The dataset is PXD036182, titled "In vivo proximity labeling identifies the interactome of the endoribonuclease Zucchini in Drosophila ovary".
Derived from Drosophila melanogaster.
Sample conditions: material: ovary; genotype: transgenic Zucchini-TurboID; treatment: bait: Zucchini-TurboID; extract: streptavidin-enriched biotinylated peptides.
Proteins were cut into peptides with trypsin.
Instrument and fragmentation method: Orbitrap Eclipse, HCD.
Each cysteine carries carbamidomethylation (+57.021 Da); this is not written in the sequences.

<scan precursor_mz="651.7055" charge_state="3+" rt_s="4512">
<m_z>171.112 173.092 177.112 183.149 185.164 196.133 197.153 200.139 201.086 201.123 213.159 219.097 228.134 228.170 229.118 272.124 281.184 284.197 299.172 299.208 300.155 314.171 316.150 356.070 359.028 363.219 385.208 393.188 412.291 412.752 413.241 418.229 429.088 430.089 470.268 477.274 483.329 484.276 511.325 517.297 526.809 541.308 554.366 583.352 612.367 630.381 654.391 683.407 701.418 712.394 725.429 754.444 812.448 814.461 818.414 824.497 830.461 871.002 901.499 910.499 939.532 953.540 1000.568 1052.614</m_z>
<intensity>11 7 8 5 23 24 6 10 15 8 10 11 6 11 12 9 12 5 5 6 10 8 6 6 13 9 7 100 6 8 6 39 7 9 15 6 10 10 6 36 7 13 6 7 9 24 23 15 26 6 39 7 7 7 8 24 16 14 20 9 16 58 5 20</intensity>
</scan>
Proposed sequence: AKAQAAIAVEVAEALVKAAE
Conf.: 99%
PTMs: none | Formula: C86H149N23O28 | Calculated mass: 1952.0942 Da | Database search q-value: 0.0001 | Protein match: ATP synthase F(1) complex subunit delta, mitochondrial (ATPsyndelta, Q9W2X6) | Residues whose order the peaks leave open: A1-K2, A3-A5, K17-A18, A19-E20
Marked peaks: [(171.112, "int. AV"), (185.164, "int. LV-CO"), (200.139, "b2"), (201.086, "y2-H2O"), (201.123, "int. VE-CO"), (213.159, "int. LV"), (219.097, "y2"), (228.170, "int. VK"), (229.118, "int. VE"), (272.124, "y3-H2O"), (284.197, "int. IAV"), (299.208, "int. VKA"), (300.155, "int. AVE"), (314.171, "int. EAL"), (363.219, "b8^2"), (385.208, "int. AEAL"), (412.291, "int. ALVK"), (412.752, "b9^2"), (413.241, "int. IAVE"), (418.229, "y4"), (470.268, "b5"), (477.274, "b10^2"), (517.297, "y5"), (526.809, "b11^2"), (541.308, "b6"), (612.367, "y6-H2O"), (630.381, "y6"), (654.391, "b7"), (683.407, "y7-H2O"), (701.418, "y7"), (725.429, "b8"), (812.448, "y8-H2O"), (824.497, "b9"), (830.461, "y8"), (901.499, "y9"), (953.540, "b10"), (1000.568, "y10"), (1052.614, "b11")]